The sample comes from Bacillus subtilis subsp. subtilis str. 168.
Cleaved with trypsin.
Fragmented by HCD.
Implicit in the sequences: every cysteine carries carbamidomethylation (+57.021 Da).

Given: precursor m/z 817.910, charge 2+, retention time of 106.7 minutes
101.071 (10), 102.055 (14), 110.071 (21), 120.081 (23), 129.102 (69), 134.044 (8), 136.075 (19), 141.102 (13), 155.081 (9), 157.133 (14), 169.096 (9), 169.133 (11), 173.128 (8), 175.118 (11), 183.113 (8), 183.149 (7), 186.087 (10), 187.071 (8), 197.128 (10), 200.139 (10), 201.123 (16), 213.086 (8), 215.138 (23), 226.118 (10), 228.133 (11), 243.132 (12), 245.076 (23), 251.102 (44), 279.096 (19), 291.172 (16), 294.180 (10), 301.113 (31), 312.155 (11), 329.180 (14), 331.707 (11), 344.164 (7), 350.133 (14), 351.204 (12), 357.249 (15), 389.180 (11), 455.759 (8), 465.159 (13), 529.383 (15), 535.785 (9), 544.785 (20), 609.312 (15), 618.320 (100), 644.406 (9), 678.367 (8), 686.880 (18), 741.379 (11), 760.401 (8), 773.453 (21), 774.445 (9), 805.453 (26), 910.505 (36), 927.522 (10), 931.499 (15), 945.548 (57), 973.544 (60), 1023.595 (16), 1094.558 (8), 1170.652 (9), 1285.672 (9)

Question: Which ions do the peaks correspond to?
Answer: 102.055: immonium E, 110.071: immonium H, 120.081: immonium F, 136.075: immonium Y, 175.118: y1, 251.102: a2, 279.096: b2, 350.133: b3, 455.759: y7(2+), 465.159: b4, 529.383: y4, 644.406: y5, 760.401: y12(2+), 773.453: y6, 910.505: y7, 1023.595: y8, 1170.652: y9, 1285.672: y10

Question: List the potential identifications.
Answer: DYADFLHEDLKIR
Confidence in the match: secure

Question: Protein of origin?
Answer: Small ribosomal subunit protein uS3 (rpsC, P21465), residues 27 to 39.

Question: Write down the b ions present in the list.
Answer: b2, b3 and b4.

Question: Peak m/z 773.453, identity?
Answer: m/z: 773.453 | Ion: y6 | Description: the last 6 residues (EDLKIR), charge 1+

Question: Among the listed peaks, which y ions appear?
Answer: y1, y4, y5, y6, y7, y8, y9, y10 and y12.